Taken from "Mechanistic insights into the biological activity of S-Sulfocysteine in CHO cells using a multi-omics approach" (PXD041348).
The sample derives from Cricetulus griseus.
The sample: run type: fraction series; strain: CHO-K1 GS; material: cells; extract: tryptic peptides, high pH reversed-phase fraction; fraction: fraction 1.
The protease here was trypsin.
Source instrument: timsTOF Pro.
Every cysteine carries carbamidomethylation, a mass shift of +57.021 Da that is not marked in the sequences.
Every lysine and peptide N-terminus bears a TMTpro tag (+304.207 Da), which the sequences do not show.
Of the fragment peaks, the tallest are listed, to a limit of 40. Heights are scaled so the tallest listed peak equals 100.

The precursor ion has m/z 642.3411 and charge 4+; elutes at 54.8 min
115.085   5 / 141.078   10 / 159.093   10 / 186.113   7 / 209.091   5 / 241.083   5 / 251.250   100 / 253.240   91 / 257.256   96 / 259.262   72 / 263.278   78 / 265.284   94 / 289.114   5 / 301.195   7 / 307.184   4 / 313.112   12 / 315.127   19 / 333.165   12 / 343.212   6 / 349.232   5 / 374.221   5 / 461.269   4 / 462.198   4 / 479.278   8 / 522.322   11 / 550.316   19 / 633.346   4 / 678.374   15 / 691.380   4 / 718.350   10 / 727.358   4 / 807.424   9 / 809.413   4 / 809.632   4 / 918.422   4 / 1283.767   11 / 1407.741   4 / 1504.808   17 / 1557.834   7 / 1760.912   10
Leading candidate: SSAQEPSAPGKAEASGEQAR
Estimated probability: 90%
Mods: only the fixed ones | Theoretical neutral mass: 2565.3280 Da | Explained intensity: 14% | Backbone bonds with an ion: 9 of 19 | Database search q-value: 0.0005 | Organism: Cricetulus griseus
Fragment matches: y3 (374.22), b2-H2O (461.27), b2 (479.28), a3 (522.32), b3 (550.32), b4 (678.37), y7 (718.35), b5 (807.42), y9 (918.42), y11 (1407.74), y12 (1504.81), y13-H2O (1557.83)